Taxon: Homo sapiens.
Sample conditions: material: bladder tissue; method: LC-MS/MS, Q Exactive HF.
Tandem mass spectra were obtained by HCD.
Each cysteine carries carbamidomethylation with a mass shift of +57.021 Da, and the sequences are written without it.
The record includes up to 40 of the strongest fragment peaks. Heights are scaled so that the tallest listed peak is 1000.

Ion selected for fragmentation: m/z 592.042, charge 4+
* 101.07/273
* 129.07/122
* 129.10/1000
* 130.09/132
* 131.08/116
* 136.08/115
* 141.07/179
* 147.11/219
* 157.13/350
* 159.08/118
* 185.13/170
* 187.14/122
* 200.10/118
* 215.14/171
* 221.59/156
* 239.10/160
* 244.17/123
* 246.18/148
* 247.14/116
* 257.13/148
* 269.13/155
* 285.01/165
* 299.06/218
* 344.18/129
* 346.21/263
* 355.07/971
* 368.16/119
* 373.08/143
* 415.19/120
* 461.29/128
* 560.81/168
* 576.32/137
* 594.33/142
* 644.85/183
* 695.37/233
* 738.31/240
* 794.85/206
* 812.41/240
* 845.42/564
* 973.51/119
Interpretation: GTQQQAQSM[Oxidation]TTTIKPGDDWKK - 99%
Molecular formula: C99H161N29O36S
Calculated monoisotopic mass: 2364.1380 Da
Explained intensity: 47%
Backbone bonds with an ion: 11 of 20
Organism: Homo sapiens
Order not shown by the fragments: G1-T2, Q5-Q7, S8-M9, T12-I13, P15-D17, W19-K20
Labelled peaks: {"immonium Q": 101.07, "y1-H2O": 129.10, "y1-NH3": 130.09, "a2": 131.08, "b2-H2O": 141.07, "y1": 147.11, "b2": 159.08, "b3-H2O": 269.13, "b4": 415.19, "y3": 461.29, "y4": 576.32, "y10++": 594.33, "y11++": 644.85, "y12++": 695.37, "y14++": 812.41, "y7": 845.42, "y8": 973.51}